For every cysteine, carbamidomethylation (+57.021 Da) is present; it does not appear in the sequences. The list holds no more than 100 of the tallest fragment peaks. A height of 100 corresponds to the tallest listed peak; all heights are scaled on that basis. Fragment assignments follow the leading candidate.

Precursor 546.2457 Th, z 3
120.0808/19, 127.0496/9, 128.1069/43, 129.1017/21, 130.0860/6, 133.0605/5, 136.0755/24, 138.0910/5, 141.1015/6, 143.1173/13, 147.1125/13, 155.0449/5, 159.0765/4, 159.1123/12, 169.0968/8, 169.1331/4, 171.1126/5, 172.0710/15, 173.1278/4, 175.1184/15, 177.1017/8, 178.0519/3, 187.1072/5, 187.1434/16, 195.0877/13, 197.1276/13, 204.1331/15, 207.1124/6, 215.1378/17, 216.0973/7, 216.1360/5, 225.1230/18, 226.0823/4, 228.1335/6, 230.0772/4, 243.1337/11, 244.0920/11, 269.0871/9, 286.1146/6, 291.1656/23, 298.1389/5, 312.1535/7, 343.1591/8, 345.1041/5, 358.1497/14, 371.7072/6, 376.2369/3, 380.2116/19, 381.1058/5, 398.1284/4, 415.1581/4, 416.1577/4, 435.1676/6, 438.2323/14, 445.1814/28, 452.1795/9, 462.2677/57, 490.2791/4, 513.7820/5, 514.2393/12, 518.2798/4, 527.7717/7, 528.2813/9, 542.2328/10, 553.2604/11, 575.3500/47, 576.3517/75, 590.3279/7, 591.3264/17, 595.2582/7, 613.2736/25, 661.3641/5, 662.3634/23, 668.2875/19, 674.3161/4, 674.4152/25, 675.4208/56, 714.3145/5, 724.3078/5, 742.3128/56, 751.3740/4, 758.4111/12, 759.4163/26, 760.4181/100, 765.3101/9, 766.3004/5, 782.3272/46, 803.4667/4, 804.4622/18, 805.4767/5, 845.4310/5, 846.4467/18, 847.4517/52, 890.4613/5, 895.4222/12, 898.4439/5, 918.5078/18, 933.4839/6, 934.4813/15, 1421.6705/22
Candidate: unknown

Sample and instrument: The material is from Flavobacterium johnsoniae. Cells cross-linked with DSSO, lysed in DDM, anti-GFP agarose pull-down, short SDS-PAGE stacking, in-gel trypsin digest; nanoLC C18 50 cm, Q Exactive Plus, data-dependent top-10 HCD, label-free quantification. The sample: strain: CJ1827 (streptomycin-resistant derivative of ATCC 17061); material: cell lysate; medium: Casitone Yeast Extract (CYE); extract: anti-GFP co-immunoprecipitation after DSSO cross-linking. Enzyme: trypsin. Run on Q Exactive Plus. Charge deconvolution was applied to those fragments whose charge was readable.